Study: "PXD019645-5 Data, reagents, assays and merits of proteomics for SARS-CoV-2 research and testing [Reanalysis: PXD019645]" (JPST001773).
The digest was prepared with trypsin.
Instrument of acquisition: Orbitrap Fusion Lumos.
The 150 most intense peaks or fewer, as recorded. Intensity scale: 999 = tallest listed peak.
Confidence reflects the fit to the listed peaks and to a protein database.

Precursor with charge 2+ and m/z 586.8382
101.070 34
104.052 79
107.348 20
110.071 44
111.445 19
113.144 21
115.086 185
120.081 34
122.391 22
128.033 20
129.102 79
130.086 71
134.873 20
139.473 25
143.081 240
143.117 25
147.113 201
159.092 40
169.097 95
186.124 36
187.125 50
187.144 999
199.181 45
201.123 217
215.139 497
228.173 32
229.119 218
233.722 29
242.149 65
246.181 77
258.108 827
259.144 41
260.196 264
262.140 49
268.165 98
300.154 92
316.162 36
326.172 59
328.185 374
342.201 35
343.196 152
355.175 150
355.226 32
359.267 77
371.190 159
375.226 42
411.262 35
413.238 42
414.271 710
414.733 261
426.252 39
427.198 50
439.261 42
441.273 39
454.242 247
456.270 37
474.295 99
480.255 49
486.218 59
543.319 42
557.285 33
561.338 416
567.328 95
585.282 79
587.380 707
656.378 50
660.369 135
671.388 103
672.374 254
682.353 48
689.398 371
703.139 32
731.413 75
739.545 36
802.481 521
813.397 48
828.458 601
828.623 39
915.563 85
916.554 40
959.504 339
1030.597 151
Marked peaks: 147.113 y1; 246.181 y2; 414.271 y4; 561.338 y5; 689.398 y6; 802.481 y7; 915.563 y8; 1030.597 y9; 143.081 b2; 258.108 b3; 371.190 b4; 129.102 y1-18; 130.086 y1-17; 672.374 y6-17; 115.086 a2; 343.196 a4; 268.165 internal PAV; 300.154 internal ADL; 342.201 internal DLL; 413.238 internal ADLL; 101.070 imm. Q; 120.081 imm. F
Putative peptide: AADLLQFPAVK - secure
Modifications: none
Elemental formula: C55H89N13O15
Calculated mass: 1171.6601 Da
Error: +1.5 ppm
Share of listed intensity explained: 40%
Residues whose order the peaks leave open: P8-A9